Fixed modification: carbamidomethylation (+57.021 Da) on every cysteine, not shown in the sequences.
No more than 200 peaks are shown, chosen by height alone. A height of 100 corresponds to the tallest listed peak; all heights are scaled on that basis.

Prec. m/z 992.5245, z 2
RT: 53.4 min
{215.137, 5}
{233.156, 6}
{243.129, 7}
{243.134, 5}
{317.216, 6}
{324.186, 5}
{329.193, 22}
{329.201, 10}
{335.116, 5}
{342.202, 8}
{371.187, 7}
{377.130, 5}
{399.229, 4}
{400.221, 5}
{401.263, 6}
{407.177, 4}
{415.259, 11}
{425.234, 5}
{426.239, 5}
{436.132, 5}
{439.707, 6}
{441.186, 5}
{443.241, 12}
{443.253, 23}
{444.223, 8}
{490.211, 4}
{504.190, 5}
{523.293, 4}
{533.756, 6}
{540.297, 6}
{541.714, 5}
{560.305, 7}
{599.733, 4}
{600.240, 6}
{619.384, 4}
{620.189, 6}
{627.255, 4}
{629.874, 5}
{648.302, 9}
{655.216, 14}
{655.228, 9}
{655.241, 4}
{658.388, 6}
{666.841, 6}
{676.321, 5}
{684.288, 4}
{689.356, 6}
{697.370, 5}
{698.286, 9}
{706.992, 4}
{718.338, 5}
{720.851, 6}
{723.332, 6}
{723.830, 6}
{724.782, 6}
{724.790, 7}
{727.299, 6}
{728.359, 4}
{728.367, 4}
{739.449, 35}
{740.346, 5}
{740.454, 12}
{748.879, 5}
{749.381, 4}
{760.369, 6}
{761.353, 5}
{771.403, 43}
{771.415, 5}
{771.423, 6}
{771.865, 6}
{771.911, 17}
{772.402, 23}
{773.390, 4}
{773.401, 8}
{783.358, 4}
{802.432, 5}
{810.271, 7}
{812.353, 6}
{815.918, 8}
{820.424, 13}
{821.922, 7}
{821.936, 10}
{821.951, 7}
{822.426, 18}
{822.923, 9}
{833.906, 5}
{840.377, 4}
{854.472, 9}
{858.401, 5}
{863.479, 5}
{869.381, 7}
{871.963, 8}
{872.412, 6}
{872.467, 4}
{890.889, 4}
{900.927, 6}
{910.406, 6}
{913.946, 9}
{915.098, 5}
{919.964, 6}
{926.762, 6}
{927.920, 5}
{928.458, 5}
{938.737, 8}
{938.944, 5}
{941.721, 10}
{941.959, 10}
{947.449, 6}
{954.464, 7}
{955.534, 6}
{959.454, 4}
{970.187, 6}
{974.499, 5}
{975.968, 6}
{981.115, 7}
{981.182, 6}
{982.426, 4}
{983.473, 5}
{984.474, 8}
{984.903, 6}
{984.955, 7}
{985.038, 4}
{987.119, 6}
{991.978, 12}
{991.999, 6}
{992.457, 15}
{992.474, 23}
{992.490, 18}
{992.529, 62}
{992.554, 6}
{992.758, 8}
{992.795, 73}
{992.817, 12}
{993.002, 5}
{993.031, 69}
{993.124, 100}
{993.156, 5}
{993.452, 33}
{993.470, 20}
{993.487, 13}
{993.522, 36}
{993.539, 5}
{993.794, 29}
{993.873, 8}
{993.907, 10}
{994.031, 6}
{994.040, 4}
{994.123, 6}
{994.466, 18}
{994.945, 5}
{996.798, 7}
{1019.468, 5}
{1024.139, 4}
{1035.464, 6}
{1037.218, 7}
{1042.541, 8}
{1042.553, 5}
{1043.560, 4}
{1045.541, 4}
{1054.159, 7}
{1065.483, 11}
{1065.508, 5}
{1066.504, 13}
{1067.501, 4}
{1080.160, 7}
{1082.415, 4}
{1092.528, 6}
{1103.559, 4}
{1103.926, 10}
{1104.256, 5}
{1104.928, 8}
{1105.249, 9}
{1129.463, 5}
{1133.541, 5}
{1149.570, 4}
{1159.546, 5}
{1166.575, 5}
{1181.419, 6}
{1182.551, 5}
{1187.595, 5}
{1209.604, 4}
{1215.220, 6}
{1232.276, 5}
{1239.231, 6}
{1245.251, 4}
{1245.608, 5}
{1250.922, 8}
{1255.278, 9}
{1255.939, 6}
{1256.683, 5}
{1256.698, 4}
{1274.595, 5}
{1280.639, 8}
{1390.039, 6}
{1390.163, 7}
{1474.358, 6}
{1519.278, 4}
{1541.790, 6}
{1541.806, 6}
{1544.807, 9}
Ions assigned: 329.193 [y3], 739.449 [y7], 854.472 [y8], 955.534 [y9], 1042.541 [y10], 1256.683 [y12], 1541.806 [y15], 771.403 [y15++], 821.922 [y16++], 243.134 [b2], 342.202 [b3], 443.253 [b4], 540.297 [b5], 728.367 [b7], 1245.608 [b12], 324.186 [b3-H2O], 425.234 [b4-H2O], 215.137 [a2], 992.529 [precursor++], 740.454 [y7 isotope]
Putative peptide: EIVTPGMTLSTDPSLIPGR
Confidence: 90%
PTMs: none
Monoisotopic mass: 1983.0347 Da
Precursor error: -0.1 ppm
Protein: Exosome complex component Rrp4 (rrp4, A0ABY6HS72)
Location: 14-32
Protein's organism: Candidatus Lokiarchaeum

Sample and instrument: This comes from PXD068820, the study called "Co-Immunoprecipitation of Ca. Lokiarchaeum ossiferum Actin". The sample under study is from Candidatus Lokiarchaeum ossiferum. Conditions of this sample: material: formaldehyde-crosslinked cell lysate; treatment: anti-Lokiactin antibody pull-down; extract: immunoprecipitation, on-bead digest. Peptides were generated by digestion with trypsin. Mass spectrometer: timsTOF HT.